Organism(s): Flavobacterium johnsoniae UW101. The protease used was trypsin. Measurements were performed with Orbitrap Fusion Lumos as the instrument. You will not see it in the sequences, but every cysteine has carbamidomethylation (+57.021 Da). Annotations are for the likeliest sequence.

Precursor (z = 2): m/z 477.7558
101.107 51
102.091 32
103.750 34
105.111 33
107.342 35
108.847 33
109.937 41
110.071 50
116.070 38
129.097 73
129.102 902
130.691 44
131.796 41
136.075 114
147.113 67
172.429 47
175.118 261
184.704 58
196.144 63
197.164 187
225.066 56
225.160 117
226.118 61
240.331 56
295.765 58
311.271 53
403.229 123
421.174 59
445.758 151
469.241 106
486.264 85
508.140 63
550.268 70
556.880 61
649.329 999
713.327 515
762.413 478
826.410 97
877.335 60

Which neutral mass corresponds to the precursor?
The neutral mass is 953.497 Da, from (m/z − 1.00728) × 2.

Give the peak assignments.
[(175.118, "y1"), (403.229, "y3"), (550.268, "y4"), (713.327, "y5"), (826.410, "y6"), (486.264, "y4-CH4SO"), (649.329, "y5-CH4SO"), (762.413, "y6-CH4SO"), (225.160, "b2-NH3"), (101.107, "a1"), (445.758, "prec-CH4SO 2+"), (469.241, "prec-NH3 2+"), (136.075, "Imm-Y")]

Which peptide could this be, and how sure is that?
KIYM(ox)LDR, secure, 99%

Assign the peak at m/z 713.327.
The ion y5 gives the peak at m/z 713.327; it corresponds to the last 5 residues (YMLDR), charge 1+.

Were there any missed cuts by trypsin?
1 skipped, after K1.